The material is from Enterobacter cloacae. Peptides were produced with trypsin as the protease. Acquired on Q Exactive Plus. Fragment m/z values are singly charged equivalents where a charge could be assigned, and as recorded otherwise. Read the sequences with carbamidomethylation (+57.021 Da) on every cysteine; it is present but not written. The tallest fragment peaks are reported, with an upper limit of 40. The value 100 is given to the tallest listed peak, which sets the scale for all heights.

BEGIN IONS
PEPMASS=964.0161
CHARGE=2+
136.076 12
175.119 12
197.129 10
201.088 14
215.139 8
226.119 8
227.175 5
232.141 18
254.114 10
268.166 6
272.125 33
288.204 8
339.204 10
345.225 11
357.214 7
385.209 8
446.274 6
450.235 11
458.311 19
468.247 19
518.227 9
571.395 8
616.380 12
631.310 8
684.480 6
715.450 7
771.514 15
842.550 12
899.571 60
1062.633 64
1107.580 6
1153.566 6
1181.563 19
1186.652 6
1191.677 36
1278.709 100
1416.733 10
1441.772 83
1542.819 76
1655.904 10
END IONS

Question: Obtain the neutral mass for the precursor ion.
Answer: 1926.018 Da, the result of (m/z minus 1.00728) times 2.

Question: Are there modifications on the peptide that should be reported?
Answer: No modification to report.

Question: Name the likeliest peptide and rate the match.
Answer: EAALTYSEYGASLILLGR, 0.99

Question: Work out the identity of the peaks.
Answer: 175.119 (y(1)), 232.141 (y(2)), 345.225 (y(3)), 458.311 (y(4)), 571.395 (y(5)), 684.480 (y(6)), 771.514 (y(7)), 842.550 (y(8)), 899.571 (y(9)), 1062.633 (y(10)), 1191.677 (y(11)), 1278.709 (y(12)), 1441.772 (y(13)), 1542.819 (y(14)), 1655.904 (y(15)), 201.088 (b(2)), 272.125 (b(3)), 385.209 (b(4)), 254.114 (b(3)-H2O), 468.247 (b(5)-H2O), 631.310 (b(6)-H2O), 357.214 (a(4)), 197.129 (LT-H2O internal), 215.139 (LT internal), 227.175 (LI internal), 136.076 (immonium Y)

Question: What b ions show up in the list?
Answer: b2, b3 and b4.

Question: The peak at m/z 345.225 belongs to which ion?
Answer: Ion: y(3). m/z: 345.225. Corresponds to the last 3 residues (LGR), charge 1+.

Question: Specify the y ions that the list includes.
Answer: y1, y2, y3, y4, y5, y6, y7, y8, y9, y10, y11, y12, y13, y14 and y15.

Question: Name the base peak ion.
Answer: Assignment for m/z 1278.709: y(12), i.e. the last 12 residues (SEYGASLILLGR), charge 1+.